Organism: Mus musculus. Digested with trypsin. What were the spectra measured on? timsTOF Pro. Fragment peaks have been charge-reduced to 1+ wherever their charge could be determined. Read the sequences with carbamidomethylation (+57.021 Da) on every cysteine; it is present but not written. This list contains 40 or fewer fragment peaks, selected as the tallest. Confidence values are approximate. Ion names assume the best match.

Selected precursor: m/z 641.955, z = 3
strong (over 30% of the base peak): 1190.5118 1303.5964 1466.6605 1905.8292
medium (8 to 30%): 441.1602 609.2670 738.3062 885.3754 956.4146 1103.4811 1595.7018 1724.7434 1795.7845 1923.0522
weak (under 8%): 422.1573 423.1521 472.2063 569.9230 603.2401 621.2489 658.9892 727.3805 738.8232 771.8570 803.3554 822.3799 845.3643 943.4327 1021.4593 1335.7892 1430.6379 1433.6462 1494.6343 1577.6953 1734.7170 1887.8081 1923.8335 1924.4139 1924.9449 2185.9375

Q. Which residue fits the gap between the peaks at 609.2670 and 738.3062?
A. A difference of 129.0392 is observed; it matches glutamate (E), residue mass 129.0426.

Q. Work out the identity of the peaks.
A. 422.1573 int. EEY; 441.1602 b4-NH3; 472.2063 y3; 603.2401 b5-H2O; 609.2670 y4; 621.2489 b5; 738.3062 y5; 803.3554 b7-H2O; 885.3754 y6; 956.4146 y7; 1021.4593 b9-H2O; 1103.4811 y8; 1190.5118 y9; 1303.5964 y10; 1466.6605 y11; 1577.6953 y12-H2O; 1595.7018 y12; 1724.7434 y13; 1795.7845 y14; 1923.8335 prec

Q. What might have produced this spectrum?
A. QAEEYLSFAFEHCHR - 0.99

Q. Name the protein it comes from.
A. PCI domain-containing protein 2 (Pcid2, Q8BFV2), residues 228 to 242.

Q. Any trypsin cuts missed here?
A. Count: 0.